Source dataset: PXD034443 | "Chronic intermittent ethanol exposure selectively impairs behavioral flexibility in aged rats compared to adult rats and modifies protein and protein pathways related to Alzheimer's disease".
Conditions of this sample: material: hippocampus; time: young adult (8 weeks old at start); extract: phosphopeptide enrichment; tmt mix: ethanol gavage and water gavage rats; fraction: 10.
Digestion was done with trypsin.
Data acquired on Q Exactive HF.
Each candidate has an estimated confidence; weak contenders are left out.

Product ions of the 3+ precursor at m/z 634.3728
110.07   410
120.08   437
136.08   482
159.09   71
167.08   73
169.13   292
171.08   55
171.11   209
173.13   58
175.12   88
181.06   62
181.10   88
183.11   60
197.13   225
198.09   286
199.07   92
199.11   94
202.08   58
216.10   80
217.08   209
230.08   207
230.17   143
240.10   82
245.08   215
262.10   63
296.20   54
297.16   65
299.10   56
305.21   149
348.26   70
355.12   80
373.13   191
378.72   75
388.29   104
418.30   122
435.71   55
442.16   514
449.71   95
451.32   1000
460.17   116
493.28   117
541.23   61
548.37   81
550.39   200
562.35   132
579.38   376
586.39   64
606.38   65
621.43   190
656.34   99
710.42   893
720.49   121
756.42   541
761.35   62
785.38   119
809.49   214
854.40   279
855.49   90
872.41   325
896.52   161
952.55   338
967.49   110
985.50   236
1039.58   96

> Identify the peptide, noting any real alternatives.
- (+304.21)-GMYESLPVVAVK(+304.21) - confident, 99%

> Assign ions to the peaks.
136.08,imm Y
296.20,PVV internal
305.21,cleaved tag
451.32,y1
493.28,b2
550.39,y2
621.43,y3
656.34,b3
720.49,y4
785.38,b4
854.40,b5-H2O
872.41,b5
967.49,b6-H2O
985.50,b6

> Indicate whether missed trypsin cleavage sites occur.
No missed cleavages.